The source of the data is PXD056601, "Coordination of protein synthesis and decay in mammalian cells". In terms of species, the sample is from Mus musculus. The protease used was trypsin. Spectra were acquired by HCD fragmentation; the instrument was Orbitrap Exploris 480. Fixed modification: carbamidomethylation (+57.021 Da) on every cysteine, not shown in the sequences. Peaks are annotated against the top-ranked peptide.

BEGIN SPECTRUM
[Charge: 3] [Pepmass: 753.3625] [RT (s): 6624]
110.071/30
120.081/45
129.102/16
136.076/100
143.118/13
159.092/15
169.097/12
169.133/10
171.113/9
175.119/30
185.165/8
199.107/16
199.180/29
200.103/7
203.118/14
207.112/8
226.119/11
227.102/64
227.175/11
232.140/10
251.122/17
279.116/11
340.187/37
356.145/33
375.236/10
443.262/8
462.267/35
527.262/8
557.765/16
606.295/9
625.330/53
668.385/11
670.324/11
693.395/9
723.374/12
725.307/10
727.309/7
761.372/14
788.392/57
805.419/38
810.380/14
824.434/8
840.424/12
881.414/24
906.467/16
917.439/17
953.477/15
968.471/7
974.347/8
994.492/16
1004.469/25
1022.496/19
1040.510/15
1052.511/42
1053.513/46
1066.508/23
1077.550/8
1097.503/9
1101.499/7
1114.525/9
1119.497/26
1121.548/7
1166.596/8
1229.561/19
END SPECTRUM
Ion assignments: 175.12 = y1, 375.24 = y3, 462.27 = y4, 625.33 = y5, 788.39 = y6, 917.44 = y7, 1004.47 = y8, 1119.50 = y9, 227.18 = b2, 693.40 = b6, 824.43 = b7, 953.48 = b8, 1040.51 = b9, 1022.50 = b9-H2O, 199.18 = a2, 110.07 = H immonium, 136.08 = Y immonium
First choice: LITLHDMESVDSEYYSSLR [firm]
Elemental formula: C98H152N24O35S | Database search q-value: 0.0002 | From protein: E3 ubiquitin-protein ligase NEDD4 (Nedd4, P46935) | Residues: 655-673 | Protein's organism: Mus musculus | Precursor neutral mass: 2257.066 Da | Residues whose order the peaks leave open: T3-D6, S17-L18